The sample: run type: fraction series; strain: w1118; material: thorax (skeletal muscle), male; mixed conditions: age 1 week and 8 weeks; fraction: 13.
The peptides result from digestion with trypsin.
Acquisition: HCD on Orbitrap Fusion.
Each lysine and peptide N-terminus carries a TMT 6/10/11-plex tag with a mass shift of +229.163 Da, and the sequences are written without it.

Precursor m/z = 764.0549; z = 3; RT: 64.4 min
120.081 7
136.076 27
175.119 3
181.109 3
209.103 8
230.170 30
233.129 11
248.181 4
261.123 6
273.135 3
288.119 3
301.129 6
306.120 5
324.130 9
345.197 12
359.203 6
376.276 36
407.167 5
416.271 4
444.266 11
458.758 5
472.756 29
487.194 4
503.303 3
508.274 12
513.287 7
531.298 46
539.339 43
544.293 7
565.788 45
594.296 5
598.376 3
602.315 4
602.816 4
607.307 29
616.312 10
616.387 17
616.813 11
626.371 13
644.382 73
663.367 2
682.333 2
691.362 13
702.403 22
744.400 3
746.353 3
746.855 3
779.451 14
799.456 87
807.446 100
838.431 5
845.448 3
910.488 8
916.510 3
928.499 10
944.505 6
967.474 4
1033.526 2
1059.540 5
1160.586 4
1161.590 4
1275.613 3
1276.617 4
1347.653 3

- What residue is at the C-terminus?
  Lysine [K].

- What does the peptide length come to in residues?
  The peptide has 15 residues.

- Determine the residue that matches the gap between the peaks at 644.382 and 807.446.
  The gap is 163.064, which matches tyrosine (Y), residue mass 163.063.

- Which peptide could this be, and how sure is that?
  DVSIYHADTMEPYYK (0.99)

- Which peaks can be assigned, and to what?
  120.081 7 n/a
136.076 27 imm Y
175.119 3 n/a
181.109 3 int HA-CO
209.103 8 int HA
230.170 30 whole tag
233.129 11 int PY-CO
248.181 4 n/a
261.123 6 int PY
273.135 3 int YH-CO
288.119 3 int ADT
301.129 6 int YH
306.120 5 n/a
324.130 9 int HAD
345.197 12 b1
359.203 6 n/a
376.276 36 y1
407.167 5 n/a
416.271 4 a2
444.266 11 b2
458.758 5 n/a
472.756 29 b6++
487.194 4 int YHAD
503.303 3 a3
508.274 12 b7++
513.287 7 b3-H2O
531.298 46 b3
539.339 43 y2
544.293 7 n/a
565.788 45 b8++
594.296 5 n/a
598.376 3 n/a
602.315 4 n/a
602.816 4 n/a
607.307 29 b9-H2O++
616.312 10 b9++
616.387 17 a4
616.813 11 b9++ isotope
626.371 13 b4-H2O
644.382 73 b4
663.367 2 n/a
682.333 2 n/a
691.362 13 n/a
702.403 22 y3
744.400 3 n/a
746.353 3 b11++
746.855 3 b11++ isotope
779.451 14 a5
799.456 87 y4
807.446 100 b5
838.431 5 n/a
845.448 3 n/a
910.488 8 y5-H2O
916.510 3 a6
928.499 10 y5
944.505 6 b6
967.474 4 n/a
1033.526 2 n/a
1059.540 5 y6
1160.586 4 y7
1161.590 4 y7 isotope
1275.613 3 y8
1276.617 4 y8 isotope
1347.653 3 n/a

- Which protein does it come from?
  Larval serum protein 1 beta chain (Lsp1beta, P11996), residues 750 to 764.

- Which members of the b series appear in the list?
  b1, b2, b3, b4, b5, b6, b7, b8, b9 and b11.